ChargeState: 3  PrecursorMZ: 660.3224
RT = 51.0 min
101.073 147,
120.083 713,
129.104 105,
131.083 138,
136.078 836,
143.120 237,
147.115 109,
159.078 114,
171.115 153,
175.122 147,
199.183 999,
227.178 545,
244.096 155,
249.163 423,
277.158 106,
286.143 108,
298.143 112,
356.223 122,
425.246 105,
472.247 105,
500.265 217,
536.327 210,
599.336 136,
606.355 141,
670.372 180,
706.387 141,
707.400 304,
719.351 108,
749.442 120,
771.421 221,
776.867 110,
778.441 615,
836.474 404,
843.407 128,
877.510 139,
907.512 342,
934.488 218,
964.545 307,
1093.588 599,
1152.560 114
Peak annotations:
imm Q: 101.07
imm F: 120.08
imm Y: 136.08
y1: 175.12
a2: 249.16
b2: 277.16
y4: 500.27
y5: 599.34
y6: 670.37
y7: 771.42
y8: 934.49
y10: 1152.56
Likeliest peptide: IYQSSFTSMYTAVTSHR, almost certain, 99%
Theoretical neutral mass: 1977.9255 Da
Error: +10.1 ppm
Share of listed intensity explained: 34%
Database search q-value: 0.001
Observed mass: 1977.945 Da

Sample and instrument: Experimental condition: material: bacterial cells; medium: meat simulation medium; time: exponential growth phase. The digest was prepared with trypsin. Which instrument and fragmentation? Q Exactive HF-X and HCD.